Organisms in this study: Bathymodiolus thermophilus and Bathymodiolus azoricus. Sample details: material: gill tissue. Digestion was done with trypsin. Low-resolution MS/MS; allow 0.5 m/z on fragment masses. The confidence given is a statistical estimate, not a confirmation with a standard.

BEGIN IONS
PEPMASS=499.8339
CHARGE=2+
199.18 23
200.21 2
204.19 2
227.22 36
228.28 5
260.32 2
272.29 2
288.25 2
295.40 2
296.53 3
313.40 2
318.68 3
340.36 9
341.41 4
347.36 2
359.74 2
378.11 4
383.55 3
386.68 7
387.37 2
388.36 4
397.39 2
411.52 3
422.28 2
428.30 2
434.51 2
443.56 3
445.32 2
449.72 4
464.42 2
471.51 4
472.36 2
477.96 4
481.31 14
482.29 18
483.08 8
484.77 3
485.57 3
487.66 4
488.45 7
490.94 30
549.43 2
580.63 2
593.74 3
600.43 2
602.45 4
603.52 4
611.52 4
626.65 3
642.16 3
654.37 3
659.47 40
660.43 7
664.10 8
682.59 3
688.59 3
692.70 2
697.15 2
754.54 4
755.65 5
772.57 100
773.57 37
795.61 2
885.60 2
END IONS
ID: ILLGTLALGK, probability 99%
Formula: C47H87N11O12; Precursor mass error: -0.3 ppm; Intensity explained: 65%; Bond coverage: 7 of 9; Precursor neutral mass: 997.653 Da
Fragment ions: 204.19 = y2 +GK; 388.36 = y4 +AL; 602.45 = y6 +TL; 659.47 = y7 +G; 772.57 = y8 +L; 885.60 = y9 +L; 227.22 = b2 +IL; 340.36 = b3 +L; 397.39 = b4 +G; 611.52 = b6 +TL; 682.59 = b7 +A; 795.61 = b8 +L; 754.54 = y8-H2O; 199.18 = a2; 490.94 = precursor-H2O++; 660.43 = y7 isotope; 773.57 = y8 isotope